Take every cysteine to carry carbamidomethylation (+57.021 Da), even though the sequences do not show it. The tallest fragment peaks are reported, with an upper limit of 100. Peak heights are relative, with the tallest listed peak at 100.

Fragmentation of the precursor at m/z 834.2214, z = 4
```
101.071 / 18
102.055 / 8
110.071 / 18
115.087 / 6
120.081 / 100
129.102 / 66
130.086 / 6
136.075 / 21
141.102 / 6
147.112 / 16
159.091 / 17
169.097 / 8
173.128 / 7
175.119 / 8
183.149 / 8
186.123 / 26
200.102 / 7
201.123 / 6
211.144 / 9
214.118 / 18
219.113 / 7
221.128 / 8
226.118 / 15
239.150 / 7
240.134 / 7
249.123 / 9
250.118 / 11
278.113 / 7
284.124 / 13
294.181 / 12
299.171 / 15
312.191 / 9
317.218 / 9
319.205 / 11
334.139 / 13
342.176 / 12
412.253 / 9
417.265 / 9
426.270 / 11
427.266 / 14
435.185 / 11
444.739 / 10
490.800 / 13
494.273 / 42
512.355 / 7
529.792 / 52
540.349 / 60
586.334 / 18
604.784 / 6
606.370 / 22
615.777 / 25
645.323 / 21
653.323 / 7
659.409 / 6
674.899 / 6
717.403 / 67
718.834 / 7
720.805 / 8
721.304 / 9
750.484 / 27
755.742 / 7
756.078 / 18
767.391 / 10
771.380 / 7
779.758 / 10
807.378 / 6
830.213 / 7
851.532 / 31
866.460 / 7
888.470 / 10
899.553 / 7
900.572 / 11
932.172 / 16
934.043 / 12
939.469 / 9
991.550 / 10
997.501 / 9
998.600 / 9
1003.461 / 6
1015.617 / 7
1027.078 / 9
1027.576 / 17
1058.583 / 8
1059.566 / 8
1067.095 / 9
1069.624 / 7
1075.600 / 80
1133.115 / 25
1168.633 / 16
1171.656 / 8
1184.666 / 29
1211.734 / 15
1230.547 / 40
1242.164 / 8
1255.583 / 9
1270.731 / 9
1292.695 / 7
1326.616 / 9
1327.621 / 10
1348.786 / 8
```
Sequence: KQGLLPLTFADPADYNKIHPVDKLTIQGLK
Posterior probability: 99%
Calculated mass: 3332.8496 Da | Matched intensity: 66% | Bonds covered: 17 of 29 | Protein's organism: Homo sapiens | Order not fixed by the main ion series: K1-L4, Y15-I18, P20-V21, D22-L24, T25-Q27, G28-L29
Peak annotations: 101.071 is imm Q | 110.071 is imm H | 120.081 is b2-H2O(2+) | 129.102 is y1-H2O | 130.086 is y1-NH3 | 136.075 is imm Y | 141.102 is internal-PA-CO | 147.112 is y1 | 169.097 is internal-PA | 183.149 is internal-LP-CO | 211.144 is internal-LP | 219.113 is internal-FA | 221.128 is internal-TF-CO | 239.150 is b2-H2O | 240.134 is b2-NH3 | 249.123 is internal-TF | 250.118 is internal-YN-CO | 278.113 is internal-YN | 284.124 is internal-ADP | 294.181 is internal-PLT-H2O | 299.171 is internal-QGL | 312.191 is internal-PLT | 317.218 is y3 | 319.205 is b6(2+) | 334.139 is internal-FAD | 412.253 is internal-QGLL | 417.265 is b8-H2O(2+) | 426.270 is b8(2+) | 427.266 is b4 | 435.185 is internal-TFAD | 490.800 is b9-H2O(2+) | 512.355 is a5 | 540.349 is b5 | 606.370 is y11(2+) | 645.323 is internal-PLTFAD | 659.409 is y6 | 674.899 is y12(2+) | 717.403 is y19(3+) | 750.484 is b7 | 755.742 is y20(3+) | 756.078 is y20(3+) iso1 | 851.532 is b8 | 932.172 is y25(3+) | 934.043 is y16(2+) | 991.550 is y17(2+) | 998.600 is b9 | 1015.617 is y9 | 1027.078 is y18(2+) | 1027.576 is y18(2+) iso1 | 1067.095 is y19-NH3(2+) | 1075.600 is y19(2+) | 1133.115 is y20(2+) | 1168.633 is y21(2+) | 1184.666 is b11 | 1211.734 is y11 | 1242.164 is y22(2+) | 1292.695 is y23(2+) | 1348.786 is y12

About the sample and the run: organism=Homo sapiens. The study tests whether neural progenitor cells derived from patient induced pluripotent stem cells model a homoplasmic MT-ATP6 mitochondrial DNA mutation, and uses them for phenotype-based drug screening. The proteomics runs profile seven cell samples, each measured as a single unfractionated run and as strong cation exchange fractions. The enzyme used for digestion was trypsin. Fragmentation | HCD.